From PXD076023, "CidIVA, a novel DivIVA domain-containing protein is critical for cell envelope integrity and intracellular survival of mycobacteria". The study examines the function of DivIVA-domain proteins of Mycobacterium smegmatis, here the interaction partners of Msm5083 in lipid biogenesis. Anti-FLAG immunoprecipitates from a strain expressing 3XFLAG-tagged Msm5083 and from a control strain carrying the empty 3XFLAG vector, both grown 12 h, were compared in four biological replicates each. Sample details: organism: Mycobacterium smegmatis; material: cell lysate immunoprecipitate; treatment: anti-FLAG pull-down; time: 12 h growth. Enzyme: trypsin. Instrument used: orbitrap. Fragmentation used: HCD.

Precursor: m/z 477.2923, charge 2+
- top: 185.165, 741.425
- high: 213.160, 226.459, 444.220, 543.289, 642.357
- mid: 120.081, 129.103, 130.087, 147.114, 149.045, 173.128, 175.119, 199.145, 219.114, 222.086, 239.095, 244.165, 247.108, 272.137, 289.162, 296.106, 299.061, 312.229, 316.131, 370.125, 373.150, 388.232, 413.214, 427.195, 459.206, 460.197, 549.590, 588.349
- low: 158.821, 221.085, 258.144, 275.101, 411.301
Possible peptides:
1) VIVVVPGDR [0.99]
Modified residues: none
Molecular formula: C43H76N12O12
Calculated mass: 952.5706 Da
Mass error: -0.5 ppm
Bonds covered: 5 of 8
Precursor neutral mass: 952.570 Da
Residues the ladder does not order: V1-I2, P6-D8
Matched peaks:
175.119 → y1+
185.165 → a2+
199.145 → int VV
213.160 → b2+
272.137 → y2-H2O+
312.229 → b3+
411.301 → b4+
427.195 → y4-NH3+
444.220 → y4+
543.289 → y5+
642.357 → y6+
741.425 → y7+